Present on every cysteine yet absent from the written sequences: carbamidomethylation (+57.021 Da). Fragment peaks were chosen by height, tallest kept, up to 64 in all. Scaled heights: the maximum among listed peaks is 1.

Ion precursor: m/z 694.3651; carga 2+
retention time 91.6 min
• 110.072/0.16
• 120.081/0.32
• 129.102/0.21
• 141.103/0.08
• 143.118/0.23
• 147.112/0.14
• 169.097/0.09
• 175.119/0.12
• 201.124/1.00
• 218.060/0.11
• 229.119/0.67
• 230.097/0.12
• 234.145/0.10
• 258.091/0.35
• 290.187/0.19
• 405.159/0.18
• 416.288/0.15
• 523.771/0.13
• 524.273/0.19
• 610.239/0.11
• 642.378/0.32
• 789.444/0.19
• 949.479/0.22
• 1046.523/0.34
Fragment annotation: 147.112 is y_1 +K | 416.288 is y_4 +GLV | 642.378 is y_6 +PE | 789.444 is y_7 +F | 949.479 is y_8 +C | 1046.523 is y_9 +P | 523.771 is y_9(2+) | 229.119 is b_2 +DL | 129.102 is y_1-H2O | 201.124 is a_2 | 258.091 is internal PC | 405.159 is internal PCF | 120.081 is imm. F
Best candidate: DLLPCFPEGLVK [99%]
Elemental formula: C64H102N14O18S | Monoisotopic mass: 1386.7217 Da | Mass error: -4.4 ppm | Protein match: RRP12-like protein (RRP12, Q5JTH9) | Protein positions: 313-324

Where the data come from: Organisms in this study: Escherichia coli and Homo sapiens. The study presents Orthogonal Organic Phase Separation (OOPS), a method that enriches RNA-binding proteins from the interface of an acid guanidinium-phenol-chloroform extraction, for proteomics. It is applied to human cell lines and E. coli, including UV-crosslinked versus non-crosslinked samples and a cell-cycle arrest model. Sample conditions: strain: HEK-293; material: cells; method: Q Exactive, data-dependent HCD, unlabeled. Enzyme used for proteolysis: trypsin. Fragmentation was done with HCD.